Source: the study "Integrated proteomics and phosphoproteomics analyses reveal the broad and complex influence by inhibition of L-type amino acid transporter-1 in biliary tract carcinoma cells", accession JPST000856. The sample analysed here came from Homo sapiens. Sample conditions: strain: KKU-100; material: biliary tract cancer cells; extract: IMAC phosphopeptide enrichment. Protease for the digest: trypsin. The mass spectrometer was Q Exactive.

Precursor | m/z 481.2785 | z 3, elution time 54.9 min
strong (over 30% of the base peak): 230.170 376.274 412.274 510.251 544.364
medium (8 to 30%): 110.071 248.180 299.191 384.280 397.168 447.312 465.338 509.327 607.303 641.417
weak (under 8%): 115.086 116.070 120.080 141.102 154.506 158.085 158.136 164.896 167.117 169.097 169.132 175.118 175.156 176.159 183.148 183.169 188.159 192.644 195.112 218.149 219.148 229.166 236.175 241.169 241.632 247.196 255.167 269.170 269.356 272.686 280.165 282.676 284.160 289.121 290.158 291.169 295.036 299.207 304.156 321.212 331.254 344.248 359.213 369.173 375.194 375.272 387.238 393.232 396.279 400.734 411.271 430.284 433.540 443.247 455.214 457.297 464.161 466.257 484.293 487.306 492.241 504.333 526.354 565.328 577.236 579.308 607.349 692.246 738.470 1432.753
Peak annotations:
* 376.274 = y1
* 447.312 = y2
* 544.364 = y3
* 272.686 = y3^2
* 641.417 = y4
* 321.212 = y4^2
* 738.470 = y5
* 397.168 = b1
* 510.251 = b2
* 607.303 = b3
* 430.284 = y2-NH3
* 526.354 = y3-H2O
* 412.274 = b2-H3PO4
* 492.241 = b2-H2O
* 509.327 = b3-H3PO4
* 369.173 = a1
* 579.308 = a3
* 141.102 = internal-PA-CO
* 167.117 = internal-PP-CO
* 169.097 = internal-PA
* 195.112 = internal-PP
* 230.170 = cleaved tag
Best candidate: [TMT6plex]-S[Phospho]LPPPPPAK[TMT6plex], high, 99%
Modified residues: a TMT 6/10/11-plex tag on the N-terminus, phosphorylation on S1 and a TMT 6/10/11-plex tag on K9
Calculated mass: 1440.8147 Da
Bonds covered: 8 of 8
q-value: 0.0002
Protein: Membrane-associated tyrosine- and threonine-specific cdc2-inhibitory kinase (PKMYT1, Q99640)
Position in protein: 50-58